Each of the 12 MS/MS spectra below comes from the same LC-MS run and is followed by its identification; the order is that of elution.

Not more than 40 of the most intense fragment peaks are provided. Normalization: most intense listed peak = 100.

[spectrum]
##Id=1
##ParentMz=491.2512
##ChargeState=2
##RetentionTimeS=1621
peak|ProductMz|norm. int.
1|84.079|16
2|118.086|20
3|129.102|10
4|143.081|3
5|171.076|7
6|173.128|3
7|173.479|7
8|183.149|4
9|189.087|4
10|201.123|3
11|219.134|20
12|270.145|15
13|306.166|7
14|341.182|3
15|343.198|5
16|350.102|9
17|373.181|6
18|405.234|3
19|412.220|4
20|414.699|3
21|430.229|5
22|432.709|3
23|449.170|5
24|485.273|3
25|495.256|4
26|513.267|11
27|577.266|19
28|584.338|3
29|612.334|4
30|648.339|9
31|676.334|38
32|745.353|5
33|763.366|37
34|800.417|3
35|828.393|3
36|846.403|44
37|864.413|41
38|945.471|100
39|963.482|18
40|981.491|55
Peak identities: {"y1 +V": 118.086, "y2 +T": 219.134, "y3 +S": 306.166, "y4 +V": 405.234, "b3 +KVD": 343.198, "b4 +S": 430.229, "b5 +M[+15.9949]": 577.266, "b6 +V": 676.334, "b7 +S": 763.366, "b8 +T": 864.413, "b8^2": 432.709, "y2-H2O": 201.123, "b4-H2O": 412.220, "b5-CH4SO": 513.267, "b6-CH4SO": 612.334, "b7-H2O": 745.353, "b7-H2O^2": 373.181, "b8-CH4SO": 800.417, "b8-H2O": 846.403, "a6": 648.339, "precursor": 981.491, "internal ST-H2O": 171.076, "internal ST": 189.087, "internal DSM[+15.9949]": 350.102, "internal VDSM[+15.9949]": 449.170, "imm K-NH3": 84.079}
First choice: KVDSM[+15.9949]VSTV, probability 99%
Monoisotopic mass: 980.4848 Da
Bonds covered: 6 of 8
Protein's organism: Homo sapiens
Stretches of unproven order: K1-D3

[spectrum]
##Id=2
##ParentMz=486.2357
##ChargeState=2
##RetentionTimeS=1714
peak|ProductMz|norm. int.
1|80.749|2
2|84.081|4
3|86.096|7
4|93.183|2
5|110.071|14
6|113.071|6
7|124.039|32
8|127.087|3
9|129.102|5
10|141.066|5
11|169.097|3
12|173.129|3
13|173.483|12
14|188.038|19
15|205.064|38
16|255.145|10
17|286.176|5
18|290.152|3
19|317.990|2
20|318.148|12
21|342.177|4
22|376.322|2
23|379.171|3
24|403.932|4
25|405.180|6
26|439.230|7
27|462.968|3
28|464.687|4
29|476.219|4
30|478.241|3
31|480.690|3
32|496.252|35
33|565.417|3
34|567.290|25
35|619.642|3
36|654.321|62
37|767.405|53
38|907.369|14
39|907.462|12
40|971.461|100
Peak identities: {"y2 +HV": 255.145, "y3 +S": 342.177, "y4 +P": 439.230, "y5 +G": 496.252, "y6 +A": 567.290, "y7 +S": 654.321, "y8 +I": 767.405, "b2 +GM[+15.9949]": 205.064, "b3 +I": 318.148, "b4 +S": 405.180, "b5 +A": 476.219, "y5-H2O": 478.241, "b2-CH4SO": 141.066, "a3": 290.152, "precursor": 971.461, "internal GPSH": 379.171, "imm L/I": 86.096, "imm H": 110.071}
First choice: GM[+15.9949]ISAGPSHV, probability 99%
Monoisotopic mass: 970.4542 Da
Bonds covered: 7 of 9
Protein's organism: Homo sapiens
Stretches of unproven order: G1-M2, H9-V10

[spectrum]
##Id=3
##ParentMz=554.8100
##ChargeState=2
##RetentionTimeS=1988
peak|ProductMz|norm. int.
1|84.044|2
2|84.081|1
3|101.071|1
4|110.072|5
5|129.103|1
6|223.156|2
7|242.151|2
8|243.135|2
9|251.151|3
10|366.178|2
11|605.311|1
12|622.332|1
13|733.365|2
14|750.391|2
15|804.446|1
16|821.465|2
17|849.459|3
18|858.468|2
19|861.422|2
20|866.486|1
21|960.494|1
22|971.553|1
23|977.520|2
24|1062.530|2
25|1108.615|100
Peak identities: {"y7": 858.468, "y8 +L": 971.553, "b2 +HL": 251.151, "b3 +D": 366.178, "b5 +KQ": 622.332, "b6 +Q": 750.391, "b7 +V": 849.459, "b8 +Q": 977.520, "y2-H2O": 242.151, "y2-NH3": 243.135, "b5-NH3": 605.311, "b6-NH3": 733.365, "b8-NH3": 960.494, "a2": 223.156, "a7": 821.465, "precursor": 1108.615, "imm Q-NH3": 84.044, "imm K-NH3": 84.081, "imm Q": 101.071, "imm H": 110.072}
First choice: HLDKQQVQL, probability 99%
Monoisotopic mass: 1107.6037 Da
Bonds covered: 7 of 8
Protein's organism: Homo sapiens
Stretches of unproven order: K4-Q5

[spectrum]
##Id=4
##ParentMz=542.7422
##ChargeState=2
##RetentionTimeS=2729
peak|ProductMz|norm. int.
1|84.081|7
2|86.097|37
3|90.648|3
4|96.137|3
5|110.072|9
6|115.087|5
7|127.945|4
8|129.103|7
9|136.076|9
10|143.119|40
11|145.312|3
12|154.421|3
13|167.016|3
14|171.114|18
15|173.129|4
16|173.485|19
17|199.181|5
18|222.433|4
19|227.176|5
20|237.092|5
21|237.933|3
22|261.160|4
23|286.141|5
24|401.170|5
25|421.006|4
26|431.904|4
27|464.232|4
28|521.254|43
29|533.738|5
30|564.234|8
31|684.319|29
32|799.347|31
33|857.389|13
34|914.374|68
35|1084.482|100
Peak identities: {"y2 +SM": 237.092, "y4 +AR": 464.232, "y5 +G": 521.254, "y6 +Y": 684.319, "y7 +D": 799.347, "y8 +D": 914.374, "b2 +GL": 171.114, "b3 +D": 286.141, "b4 +D": 401.170, "b5 +Y": 564.234, "a2": 143.119, "precursor-H2O^2": 533.738, "precursor": 1084.482, "imm L/I": 86.097, "imm Y": 136.076}
First choice: GLDDYGARSM, probability 99%
Monoisotopic mass: 1083.4655 Da
Bonds covered: 6 of 9
Protein's organism: Homo sapiens
Stretches of unproven order: G1-L2, A7-R8, S9-M10

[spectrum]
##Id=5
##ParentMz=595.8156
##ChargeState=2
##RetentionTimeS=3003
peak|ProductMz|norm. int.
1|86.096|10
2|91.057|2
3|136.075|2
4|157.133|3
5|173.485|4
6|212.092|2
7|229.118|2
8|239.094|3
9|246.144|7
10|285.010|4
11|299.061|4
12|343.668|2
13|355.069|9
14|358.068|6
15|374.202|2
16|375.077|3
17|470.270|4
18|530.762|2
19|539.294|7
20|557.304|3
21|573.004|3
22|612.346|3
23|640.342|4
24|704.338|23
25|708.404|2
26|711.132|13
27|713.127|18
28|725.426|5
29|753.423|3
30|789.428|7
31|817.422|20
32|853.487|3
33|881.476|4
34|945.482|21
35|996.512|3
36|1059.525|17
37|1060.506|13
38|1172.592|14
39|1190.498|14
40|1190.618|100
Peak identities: {"y2 +NL": 246.144, "y3 +Q": 374.202, "b4": 470.270, "b5 +S": 557.304, "b6 +M[+15.9949]": 704.338, "b7 +I": 817.422, "b8 +Q": 945.482, "b9 +N": 1059.525, "y2-NH3": 229.118, "b5-H2O": 539.294, "b6-CH4SO": 640.342, "b6-H2O^2": 343.668, "b7-CH4SO": 753.423, "a7": 789.428, "precursor": 1190.618, "imm L/I": 86.096}
First choice: RLAESM[+15.9949]IQNL, probability 99%
Monoisotopic mass: 1189.6125 Da
Bonds covered: 6 of 9
Protein's organism: Homo sapiens
Stretches of unproven order: R1-E4

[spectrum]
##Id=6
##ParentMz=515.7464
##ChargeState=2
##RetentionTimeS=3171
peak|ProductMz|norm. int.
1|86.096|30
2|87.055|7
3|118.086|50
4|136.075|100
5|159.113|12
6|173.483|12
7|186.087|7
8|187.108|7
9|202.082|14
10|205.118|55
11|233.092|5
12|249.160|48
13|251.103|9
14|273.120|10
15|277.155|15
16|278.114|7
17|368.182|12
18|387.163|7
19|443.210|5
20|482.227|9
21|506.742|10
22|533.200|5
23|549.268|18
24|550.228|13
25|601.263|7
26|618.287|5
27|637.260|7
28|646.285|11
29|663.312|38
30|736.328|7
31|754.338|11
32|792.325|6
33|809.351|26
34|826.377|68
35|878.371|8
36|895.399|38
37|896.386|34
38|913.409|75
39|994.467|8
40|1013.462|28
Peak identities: {"y1 +V": 118.086, "y2 +S": 205.118, "y3 +Y": 368.182, "y4 +N": 482.227, "y7 +SNA": 754.338, "b2 +YI": 277.155, "b5 +SNA": 549.268, "b6 +N": 663.312, "b7 +Y": 826.377, "b8 +S": 913.409, "y2-H2O": 187.108, "y7-H2O": 736.328, "b6-NH3": 646.285, "b7-NH3": 809.351, "b8-H2O": 895.399, "b8-NH3": 896.386, "a2": 249.160, "precursor-H2O^2": 506.742, "internal NA": 186.087, "internal SN": 202.082, "internal YS-H2O": 233.092, "internal YS": 251.103, "internal SNA": 273.120, "internal NY": 278.114, "internal SNAN": 387.163, "imm L/I": 86.096, "imm N": 87.055, "imm Y": 136.075}
First choice: YISNANYSV, probability 99%
Monoisotopic mass: 1029.4767 Da
Bonds covered: 5 of 8
Protein's organism: Homo sapiens
Stretches of unproven order: Y1-I2, S3-A5

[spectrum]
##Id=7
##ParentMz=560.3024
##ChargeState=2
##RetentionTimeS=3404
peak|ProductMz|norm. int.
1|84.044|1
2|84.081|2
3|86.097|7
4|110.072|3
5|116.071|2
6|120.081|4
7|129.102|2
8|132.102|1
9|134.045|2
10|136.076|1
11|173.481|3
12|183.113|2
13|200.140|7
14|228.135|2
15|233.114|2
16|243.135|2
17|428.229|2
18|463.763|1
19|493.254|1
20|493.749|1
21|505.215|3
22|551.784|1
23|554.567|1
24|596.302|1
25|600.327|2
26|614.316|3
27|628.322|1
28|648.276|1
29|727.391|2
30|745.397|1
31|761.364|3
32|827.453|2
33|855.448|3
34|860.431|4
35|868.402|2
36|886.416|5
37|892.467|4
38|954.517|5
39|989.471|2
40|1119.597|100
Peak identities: {"y6": 745.397, "y7 +F": 892.467, "b2 +NL": 228.135, "b7": 855.448, "b7^2": 428.229, "b8 +V": 954.517, "y6-H2O": 727.391, "a2": 200.140, "a7": 827.453, "precursor-NH3^2": 551.784, "precursor": 1119.597, "imm K-NH3": 84.081, "imm L/I": 86.097, "imm H": 110.072, "imm F": 120.081}
First choice: NLFKTNHVF, probability 99%
Monoisotopic mass: 1118.5873 Da
Bonds covered: 4 of 8
Protein's organism: Homo sapiens
Stretches of unproven order: N1-L2, K4-H7

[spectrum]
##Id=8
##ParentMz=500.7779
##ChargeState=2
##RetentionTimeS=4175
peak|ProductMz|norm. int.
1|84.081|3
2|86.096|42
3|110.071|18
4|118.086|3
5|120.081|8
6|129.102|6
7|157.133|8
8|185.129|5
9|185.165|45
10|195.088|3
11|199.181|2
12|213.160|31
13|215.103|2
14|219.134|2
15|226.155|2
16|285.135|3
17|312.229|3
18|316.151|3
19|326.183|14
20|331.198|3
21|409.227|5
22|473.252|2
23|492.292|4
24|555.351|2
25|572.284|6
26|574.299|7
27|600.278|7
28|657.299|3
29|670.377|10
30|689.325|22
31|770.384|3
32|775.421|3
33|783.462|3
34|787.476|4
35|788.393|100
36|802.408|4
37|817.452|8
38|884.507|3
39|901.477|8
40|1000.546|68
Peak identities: {"y3 +HGL": 326.183, "y4 +F": 473.252, "y5 +T": 574.299, "y6 +D": 689.325, "y7 +V": 788.393, "y8 +I": 901.477, "b2 +VI": 213.160, "b3 +V": 312.229, "y7-H2O": 770.384, "a2": 185.165, "precursor": 1000.546, "internal HG": 195.088, "internal VD": 215.103, "internal FH": 285.135, "internal VDT": 316.151, "imm L/I": 86.096, "imm H": 110.071, "imm F": 120.081}
First choice: VIVDTFHGL, probability 99%
Monoisotopic mass: 999.5389 Da
Bonds covered: 6 of 8
Stretches of unproven order: H7-L9

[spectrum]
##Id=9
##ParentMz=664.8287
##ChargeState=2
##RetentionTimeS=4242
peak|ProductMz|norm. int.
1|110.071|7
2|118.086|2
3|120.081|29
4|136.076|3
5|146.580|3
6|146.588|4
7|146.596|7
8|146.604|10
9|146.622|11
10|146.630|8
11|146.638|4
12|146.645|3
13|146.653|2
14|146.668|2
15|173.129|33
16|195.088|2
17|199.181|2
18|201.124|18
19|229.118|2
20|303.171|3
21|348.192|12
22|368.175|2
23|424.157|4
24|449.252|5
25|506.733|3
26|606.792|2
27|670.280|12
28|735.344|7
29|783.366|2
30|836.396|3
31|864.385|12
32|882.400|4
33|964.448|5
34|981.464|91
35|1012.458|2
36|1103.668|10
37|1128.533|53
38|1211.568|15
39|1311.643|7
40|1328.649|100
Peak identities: {"y1 +V": 118.086, "y6": 670.280, "y7 +I": 783.366, "y9 +PT": 981.464, "y10 +F": 1128.533, "b2 +SL": 201.124, "b3 +F": 348.192, "b11": 1211.568, "y2-H2O": 229.118, "a2": 173.129, "precursor": 1328.649, "internal HG": 195.088, "internal HGND": 424.157, "internal PTIH": 449.252, "imm H": 110.071, "imm F": 120.081}
First choice: SLFPTIHGNDEV, probability 90%
Monoisotopic mass: 1327.6408 Da
Bonds covered: 5 of 11
Protein's organism: Homo sapiens
Stretches of unproven order: S1-L2, P4-T5, H7-E11

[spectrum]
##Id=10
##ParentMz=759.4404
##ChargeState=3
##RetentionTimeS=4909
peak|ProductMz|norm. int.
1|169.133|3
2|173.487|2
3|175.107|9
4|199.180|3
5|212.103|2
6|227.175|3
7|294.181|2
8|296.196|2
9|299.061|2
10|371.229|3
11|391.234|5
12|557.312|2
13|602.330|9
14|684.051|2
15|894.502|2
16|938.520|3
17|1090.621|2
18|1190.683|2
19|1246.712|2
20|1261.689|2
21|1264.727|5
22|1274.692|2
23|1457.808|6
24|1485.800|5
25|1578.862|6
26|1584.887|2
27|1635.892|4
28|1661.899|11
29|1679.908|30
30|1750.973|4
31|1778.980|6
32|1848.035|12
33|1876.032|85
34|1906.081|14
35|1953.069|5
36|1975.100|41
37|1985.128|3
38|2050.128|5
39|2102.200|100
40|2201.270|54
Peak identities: {"y2 +VG": 175.107, "y4 +PV": 371.229, "y12": 1264.727, "y19": 1953.069, "y20 +P": 2050.128, "y20^3": 684.051, "b2 +IL": 227.175, "b18": 1906.081, "b20 +PV": 2102.200, "b21 +V": 2201.270, "y12-H2O": 1246.712, "b17-NH3^2": 894.502, "b19-H2O": 1985.128, "a2": 199.180, "internal PN": 212.103, "internal PPV": 294.181, "internal PVV": 296.196, "internal PPPV": 391.234, "internal PPPVPN": 602.330}
First choice: ILPPPVPNPSPTLRPVETPVVG, probability 90%
Monoisotopic mass: 2275.2940 Da
Bonds covered: 6 of 21
Protein's organism: Homo sapiens
Stretches of unproven order: P4-S10, P11-T18, P19-V20

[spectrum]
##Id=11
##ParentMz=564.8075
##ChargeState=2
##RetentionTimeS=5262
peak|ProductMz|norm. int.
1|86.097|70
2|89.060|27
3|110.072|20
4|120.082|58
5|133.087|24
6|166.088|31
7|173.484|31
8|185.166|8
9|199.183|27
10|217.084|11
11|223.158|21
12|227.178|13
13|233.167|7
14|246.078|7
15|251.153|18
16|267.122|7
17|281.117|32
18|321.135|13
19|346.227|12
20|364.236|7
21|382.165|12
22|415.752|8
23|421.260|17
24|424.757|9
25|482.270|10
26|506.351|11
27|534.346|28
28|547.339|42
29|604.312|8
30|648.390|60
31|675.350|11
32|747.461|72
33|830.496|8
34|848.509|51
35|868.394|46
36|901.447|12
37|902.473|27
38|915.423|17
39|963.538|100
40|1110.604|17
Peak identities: {"y1 +F": 166.088, "y2 +D": 281.117, "y3 +T": 382.165, "b2 +HL": 251.153, "b3 +L": 364.236, "b4 +G": 421.260, "b5 +I": 534.346, "b6 +N": 648.390, "b7 +V": 747.461, "b8 +T": 848.509, "b8^2": 424.757, "b9 +D": 963.538, "b9^2": 482.270, "b3-H2O": 346.227, "b8-H2O": 830.496, "b8-H2O^2": 415.752, "a2": 223.158, "a5": 506.351, "internal LL-CO": 199.183, "internal TD": 217.084, "internal LL": 227.178, "imm L/I": 86.097, "imm H": 110.072, "imm F": 120.082}
First choice: HLLGINVTDF, probability 99%
Monoisotopic mass: 1127.5975 Da
Bonds covered: 8 of 9
Protein's organism: Homo sapiens
Stretches of unproven order: H1-L2

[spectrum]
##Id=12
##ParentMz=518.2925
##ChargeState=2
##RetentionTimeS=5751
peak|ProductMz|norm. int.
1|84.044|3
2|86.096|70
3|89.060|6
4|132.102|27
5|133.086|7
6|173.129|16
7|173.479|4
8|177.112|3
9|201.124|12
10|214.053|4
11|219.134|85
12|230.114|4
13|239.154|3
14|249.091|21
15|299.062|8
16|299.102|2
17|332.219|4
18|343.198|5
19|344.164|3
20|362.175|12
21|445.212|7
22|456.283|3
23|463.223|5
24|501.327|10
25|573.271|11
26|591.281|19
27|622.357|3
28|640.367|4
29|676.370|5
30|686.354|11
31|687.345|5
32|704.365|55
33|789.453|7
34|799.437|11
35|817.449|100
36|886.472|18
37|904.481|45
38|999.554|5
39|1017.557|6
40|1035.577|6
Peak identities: {"y1 +L": 132.102, "y2 +S": 219.134, "y3 +I": 332.219, "b2 +TM[+15.9949]": 249.091, "b3 +I": 362.175, "b4 +T": 463.223, "b5 +Q": 591.281, "b6 +L": 704.365, "b7 +I": 817.449, "b8 +S": 904.481, "y2-H2O": 201.124, "b3-H2O": 344.164, "b4-H2O": 445.212, "b5-H2O": 573.271, "b6-CH4SO": 640.367, "b6-H2O": 686.354, "b6-NH3": 687.345, "b7-H2O": 799.437, "b8-H2O": 886.472, "a6": 676.370, "a7": 789.453, "precursor": 1035.577, "internal TQ": 230.114, "internal ITQ": 343.198, "internal ITQL": 456.283, "imm Q-NH3": 84.044, "imm L/I": 86.096}
First choice: TM[+15.9949]ITQLISL, probability 99%
Monoisotopic mass: 1034.5682 Da
Bonds covered: 7 of 8
Protein's organism: Homo sapiens
Stretches of unproven order: T1-M2

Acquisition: Species of origin: Homo sapiens. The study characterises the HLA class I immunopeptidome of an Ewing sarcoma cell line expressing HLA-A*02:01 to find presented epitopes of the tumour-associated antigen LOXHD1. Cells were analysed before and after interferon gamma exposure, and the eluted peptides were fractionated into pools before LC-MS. Recorded for this sample: run type: fraction series; strain: SK-N-MC expressing HLA-A*02:01; material: cells; health: Ewing sarcoma; treatment: untreated; extract: HLA class I peptides (bb7.2 immunoprecipitation); fraction: 4. No protease was added before measurement. Spectra were acquired on Orbitrap Fusion.